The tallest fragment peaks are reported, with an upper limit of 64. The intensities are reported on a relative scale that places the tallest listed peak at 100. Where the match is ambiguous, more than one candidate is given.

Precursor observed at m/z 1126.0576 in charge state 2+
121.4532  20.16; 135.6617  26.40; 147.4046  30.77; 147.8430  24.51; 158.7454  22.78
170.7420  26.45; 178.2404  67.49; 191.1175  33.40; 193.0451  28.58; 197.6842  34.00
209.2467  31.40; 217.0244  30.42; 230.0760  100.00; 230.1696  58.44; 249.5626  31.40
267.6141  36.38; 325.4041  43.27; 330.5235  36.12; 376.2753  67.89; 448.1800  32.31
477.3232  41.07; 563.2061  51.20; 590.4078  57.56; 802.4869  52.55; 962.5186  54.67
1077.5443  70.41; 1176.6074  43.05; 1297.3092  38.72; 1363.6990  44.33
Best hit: DNFADVQVSVVDC[Carbamidomethyl]PDLTK[TMT6plex] (99%)
Modified residues: carbamidomethylation on C13 and a TMT 6/10/11-plex tag on K18; Molecular formula: C94[13C]4H156N23[15N]O34S; Calculated monoisotopic mass: 2250.1041 Da; Explained intensity: 51%; Cleavages seen: 10 of 17; From protein: Chromosome 11 open reading frame 54 (CD1H11orf54, A0ABI7XIT2); Protein positions: 9-26; Species: Felis catus; Measured neutral mass: 2250.101 Da
Labelled peaks: 230.0760 = b2, 1077.5443 = y7, 376.2753 = y1, 230.1696 = intact tag, 590.4078 = y3, 962.5186 = y6, 802.4869 = y5, 563.2061 = b5, 1176.6074 = y8, 477.3232 = y2, 448.1800 = b4

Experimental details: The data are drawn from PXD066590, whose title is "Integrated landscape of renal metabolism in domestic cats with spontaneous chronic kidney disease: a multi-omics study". This sample is of Felis catus origin. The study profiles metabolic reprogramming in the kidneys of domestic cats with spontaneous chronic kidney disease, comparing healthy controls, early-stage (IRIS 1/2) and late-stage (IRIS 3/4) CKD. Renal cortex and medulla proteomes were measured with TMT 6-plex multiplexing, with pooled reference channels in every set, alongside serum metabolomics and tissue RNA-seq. Experimental condition: material: kidney cortex. Cleaved with trypsin. Note that the instrument was Orbitrap Fusion Lumos.